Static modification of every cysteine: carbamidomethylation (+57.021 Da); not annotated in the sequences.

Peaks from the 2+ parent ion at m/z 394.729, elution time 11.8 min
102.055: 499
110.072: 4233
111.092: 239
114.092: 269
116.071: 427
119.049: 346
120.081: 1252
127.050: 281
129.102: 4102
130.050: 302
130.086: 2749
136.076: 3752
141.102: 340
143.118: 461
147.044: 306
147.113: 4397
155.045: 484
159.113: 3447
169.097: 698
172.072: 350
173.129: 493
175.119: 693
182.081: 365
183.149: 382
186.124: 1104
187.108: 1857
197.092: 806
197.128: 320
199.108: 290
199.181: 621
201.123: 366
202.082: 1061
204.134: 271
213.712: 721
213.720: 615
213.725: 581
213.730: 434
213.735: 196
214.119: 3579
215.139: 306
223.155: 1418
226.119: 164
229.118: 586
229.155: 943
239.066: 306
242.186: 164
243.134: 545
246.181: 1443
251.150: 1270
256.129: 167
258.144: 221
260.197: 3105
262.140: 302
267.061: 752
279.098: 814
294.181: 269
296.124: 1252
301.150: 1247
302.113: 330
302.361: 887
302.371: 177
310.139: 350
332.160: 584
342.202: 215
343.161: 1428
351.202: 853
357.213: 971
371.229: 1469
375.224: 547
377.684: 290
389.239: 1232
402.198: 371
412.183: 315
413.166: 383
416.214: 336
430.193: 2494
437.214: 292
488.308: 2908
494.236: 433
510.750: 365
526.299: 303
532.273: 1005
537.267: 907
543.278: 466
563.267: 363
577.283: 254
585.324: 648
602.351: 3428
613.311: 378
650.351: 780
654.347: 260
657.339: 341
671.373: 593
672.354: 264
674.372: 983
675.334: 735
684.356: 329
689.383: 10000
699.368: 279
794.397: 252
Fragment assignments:
imm(E): 102.055
y1-H2O: 129.102
y1-NH3: 130.086
y1: 147.113
a2: 159.113
b2-H2O: 169.097
b2: 187.108
y2-H2O: 242.186
y2: 260.197
b3: 301.150
int. VEI: 342.202
int. NVE: 343.161
y3-H2O: 371.229
y3: 389.239
int. SNVE: 430.193
y4: 488.308
y5-NH3: 585.324
y5: 602.351
y6-H2O: 671.373
y6-NH3: 672.354
y6: 689.383
Peptide call: VSNVEIK [99%]
Mods: none
Chemical formula: C34H61N9O12
Calculated monoisotopic mass: 787.4440 Da
Explained intensity: 48%
Bond coverage: 6 of 6
Order not shown by the fragments: none

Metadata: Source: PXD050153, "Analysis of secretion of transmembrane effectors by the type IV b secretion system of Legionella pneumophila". Organism of origin: Legionella pneumophila. The enzyme used for digestion was trypsin. How were the spectra acquired? On Q Exactive, using HCD.